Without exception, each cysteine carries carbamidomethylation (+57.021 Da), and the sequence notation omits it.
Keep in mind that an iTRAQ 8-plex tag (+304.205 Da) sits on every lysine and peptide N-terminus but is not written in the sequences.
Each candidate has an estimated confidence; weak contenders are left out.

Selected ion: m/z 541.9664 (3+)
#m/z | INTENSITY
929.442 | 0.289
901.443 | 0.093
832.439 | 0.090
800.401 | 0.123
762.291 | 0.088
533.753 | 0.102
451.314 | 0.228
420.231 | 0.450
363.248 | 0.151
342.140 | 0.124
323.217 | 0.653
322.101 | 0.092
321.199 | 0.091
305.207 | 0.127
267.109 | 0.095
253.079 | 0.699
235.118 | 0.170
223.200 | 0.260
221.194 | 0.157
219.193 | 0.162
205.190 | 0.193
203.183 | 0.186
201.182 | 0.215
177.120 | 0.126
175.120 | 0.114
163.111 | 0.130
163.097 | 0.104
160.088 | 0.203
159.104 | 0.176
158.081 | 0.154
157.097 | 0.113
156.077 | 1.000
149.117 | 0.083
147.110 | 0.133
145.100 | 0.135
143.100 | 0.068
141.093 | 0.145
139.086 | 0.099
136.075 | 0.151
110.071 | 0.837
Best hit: none found
Precursor neutral mass: 1622.877 Da

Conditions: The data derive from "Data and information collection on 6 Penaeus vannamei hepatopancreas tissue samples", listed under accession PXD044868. In terms of species, the sample is from Penaeus vannamei. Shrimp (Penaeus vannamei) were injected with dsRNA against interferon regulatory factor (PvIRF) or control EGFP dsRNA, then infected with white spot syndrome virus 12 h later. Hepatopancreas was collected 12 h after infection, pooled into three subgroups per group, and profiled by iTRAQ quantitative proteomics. Conditions of this sample: material: hepatopancreas; treatment: white spot syndrome virus infection; time: 12 h post infection. Peptides were generated by digestion with trypsin. Spectrometer: Q Exactive HF.